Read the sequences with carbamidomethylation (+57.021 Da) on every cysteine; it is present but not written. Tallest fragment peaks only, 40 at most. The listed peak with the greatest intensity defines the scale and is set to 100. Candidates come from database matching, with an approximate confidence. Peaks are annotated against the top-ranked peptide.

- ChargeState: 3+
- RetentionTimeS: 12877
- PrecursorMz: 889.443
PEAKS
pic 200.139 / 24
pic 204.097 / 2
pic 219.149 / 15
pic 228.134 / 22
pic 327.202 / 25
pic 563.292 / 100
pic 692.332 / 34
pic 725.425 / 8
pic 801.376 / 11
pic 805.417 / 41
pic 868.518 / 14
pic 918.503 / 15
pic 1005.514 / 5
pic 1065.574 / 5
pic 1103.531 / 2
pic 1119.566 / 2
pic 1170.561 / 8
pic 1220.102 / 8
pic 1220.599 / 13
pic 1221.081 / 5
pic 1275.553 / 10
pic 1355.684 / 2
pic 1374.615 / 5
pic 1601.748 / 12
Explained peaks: y5 (563.292), y6 (692.332), y7 (805.417), y8 (918.503), y9 (1065.574), y20 2+ (1170.561), y21 2+ (1220.102), b2 (228.134), b3 (327.202), b6 (725.425), b12 (1355.684), b14 (1601.748), b14 2+ (801.376), a2 (200.139), y21 2+ 13C (1220.599)
Assignment: NLVLERPSTSEEMDFLLEPGSRF
P(correct): 90%
Lower-ranked matches: nothing close
Mods: none
Chemical formula: C117H184N30O39S
Theoretical neutral mass: 2665.3058 Da
Intensity explained: 85%
Protein match: DUF924 domain-containing protein (PP_5039, Q88CZ0)
Protein's organism: Pseudomonas putida
Observed mass: 2665.307 Da

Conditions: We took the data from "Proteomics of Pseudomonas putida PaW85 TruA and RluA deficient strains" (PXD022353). Source organism: Pseudomonas putida KT2440. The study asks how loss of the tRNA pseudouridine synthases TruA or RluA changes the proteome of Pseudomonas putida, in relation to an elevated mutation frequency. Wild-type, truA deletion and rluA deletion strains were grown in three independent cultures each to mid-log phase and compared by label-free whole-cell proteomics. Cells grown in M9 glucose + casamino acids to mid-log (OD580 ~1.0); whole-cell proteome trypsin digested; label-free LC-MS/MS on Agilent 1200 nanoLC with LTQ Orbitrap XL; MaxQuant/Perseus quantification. The sample: strain: PaW85 (KT2440 isogenic); material: whole cells; genotype: rluA deletion; medium: M9 glucose + casamino acids; time: mid-log phase. The peptides come from proteins digested with trypsin. Data were collected on LTQ Orbitrap XL.